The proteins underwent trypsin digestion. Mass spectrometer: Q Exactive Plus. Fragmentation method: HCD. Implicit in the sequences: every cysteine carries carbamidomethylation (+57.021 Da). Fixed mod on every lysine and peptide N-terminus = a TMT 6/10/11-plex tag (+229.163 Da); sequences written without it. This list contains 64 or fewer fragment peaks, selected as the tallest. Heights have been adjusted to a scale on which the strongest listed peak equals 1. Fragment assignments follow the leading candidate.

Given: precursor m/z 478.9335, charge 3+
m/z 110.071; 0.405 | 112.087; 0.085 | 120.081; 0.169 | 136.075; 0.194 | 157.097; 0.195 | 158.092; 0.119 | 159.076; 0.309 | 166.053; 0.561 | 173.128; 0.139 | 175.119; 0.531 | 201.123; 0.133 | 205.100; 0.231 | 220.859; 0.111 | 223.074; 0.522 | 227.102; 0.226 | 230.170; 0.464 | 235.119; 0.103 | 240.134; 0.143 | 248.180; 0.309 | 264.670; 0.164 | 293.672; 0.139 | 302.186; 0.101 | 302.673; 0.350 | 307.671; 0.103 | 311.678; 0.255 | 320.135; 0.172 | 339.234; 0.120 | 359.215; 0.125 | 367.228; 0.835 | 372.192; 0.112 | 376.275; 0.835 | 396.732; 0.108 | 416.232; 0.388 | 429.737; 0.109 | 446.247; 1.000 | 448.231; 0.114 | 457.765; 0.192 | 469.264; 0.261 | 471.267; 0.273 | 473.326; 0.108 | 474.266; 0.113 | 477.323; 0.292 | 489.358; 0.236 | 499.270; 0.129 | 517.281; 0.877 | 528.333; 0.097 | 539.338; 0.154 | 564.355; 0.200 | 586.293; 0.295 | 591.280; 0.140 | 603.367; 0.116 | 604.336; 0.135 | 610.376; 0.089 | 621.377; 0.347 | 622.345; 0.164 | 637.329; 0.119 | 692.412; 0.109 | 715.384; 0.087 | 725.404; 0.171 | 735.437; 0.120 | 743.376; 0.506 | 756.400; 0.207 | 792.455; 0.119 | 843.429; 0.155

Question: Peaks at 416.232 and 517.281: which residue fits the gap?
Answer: The gap is 101.049, which matches threonine (T), residue mass 101.048.

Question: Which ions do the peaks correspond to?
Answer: y1+ = 376.275, y2+ = 477.323, y3+ = 564.355, y4+ = 621.377, y5+ = 692.412, b2+ = 416.232, b3+ = 517.281, b5+ = 743.376, y4-H2O+ = 603.367, y4-H2O++ = 302.186, b3-H2O+ = 499.270, a5+ = 715.384, whole tag = 230.170

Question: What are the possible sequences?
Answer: ADTPEAGSTK
ID confidence: confident, 99%

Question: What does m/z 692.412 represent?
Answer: m/z 692.412 is identified as y5+, representing the last 5 residues (AGSTK), charge 1+.

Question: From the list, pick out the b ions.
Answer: b2, b3 and b5.